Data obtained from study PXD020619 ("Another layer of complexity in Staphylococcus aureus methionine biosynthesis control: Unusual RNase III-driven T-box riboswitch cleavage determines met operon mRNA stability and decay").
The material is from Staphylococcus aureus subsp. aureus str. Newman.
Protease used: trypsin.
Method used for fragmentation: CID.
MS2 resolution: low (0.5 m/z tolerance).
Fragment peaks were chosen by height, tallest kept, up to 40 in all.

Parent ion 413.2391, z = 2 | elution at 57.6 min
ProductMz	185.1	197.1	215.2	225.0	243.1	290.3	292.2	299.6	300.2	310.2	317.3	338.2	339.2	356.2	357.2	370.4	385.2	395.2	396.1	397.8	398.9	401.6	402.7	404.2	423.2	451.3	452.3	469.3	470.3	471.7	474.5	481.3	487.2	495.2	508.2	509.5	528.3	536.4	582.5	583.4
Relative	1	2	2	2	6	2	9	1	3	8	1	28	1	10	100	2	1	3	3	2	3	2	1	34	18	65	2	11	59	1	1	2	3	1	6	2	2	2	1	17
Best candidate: LELIGDR[Label:13C(6)15N(4)] (fairly confident)
Modified residues: a heavy SILAC label on R7; Chemical formula: C29[13C]6H62N6[15N]4O12; Precursor mass error: +0.6 ppm; Share of listed intensity explained: 82%; Bonds covered: 4 of 6; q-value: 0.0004; Organism: Staphylococcus aureus; Neutral mass: 824.464 Da; Stretches of unproven order: L1-E2, D6-R7
Annotated peaks: a2 at 215.2, b2 at 243.1, y5²⁺ at 292.2, y2 at 300.2, b3-H2O at 338.2, b3 at 356.2, y3 at 357.2, prec-H2O²⁺ at 404.2, b4-H2O at 451.3, b4 at 469.3, y4 at 470.3, y5 at 583.4